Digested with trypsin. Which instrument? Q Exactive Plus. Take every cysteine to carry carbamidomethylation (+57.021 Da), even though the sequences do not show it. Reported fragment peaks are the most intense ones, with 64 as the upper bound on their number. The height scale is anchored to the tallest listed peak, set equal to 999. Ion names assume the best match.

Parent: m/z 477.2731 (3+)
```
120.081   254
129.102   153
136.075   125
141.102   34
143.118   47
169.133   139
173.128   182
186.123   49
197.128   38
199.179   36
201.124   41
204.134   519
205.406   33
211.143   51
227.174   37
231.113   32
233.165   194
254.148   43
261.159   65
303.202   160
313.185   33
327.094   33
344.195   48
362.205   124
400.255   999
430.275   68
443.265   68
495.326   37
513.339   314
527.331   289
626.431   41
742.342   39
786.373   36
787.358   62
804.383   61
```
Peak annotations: Imm-F at 120.08 | y1-H2O at 129.10 | PV-CO internal at 169.13 | TV-CO internal at 173.13 | y2-H2O at 186.12 | PV internal at 197.13 | LL-CO internal at 199.18 | TV internal at 201.12 | y2 at 204.13 | LP internal at 211.14 | LL internal at 227.17 | a2 at 233.17 | PVG internal at 254.15 | b2 at 261.16 | y3 at 303.20 | b3-H2O at 344.20 | b3 at 362.21 | y4 at 400.26 | b4-H2O at 443.27 | y5 at 513.34 | b7-H2O at 786.37 | b7-NH3 at 787.36 | b7 at 804.38
Rank 1: IFTVDNNLLPVGK (0.99)
Modified residues: none | Molecular formula: C66H108N16O19 | Monoisotopic mass: 1428.7977 Da | Share of listed intensity explained: 82% | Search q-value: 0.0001 | Order taken from the database: I1-F2, V4-N7, G12-K13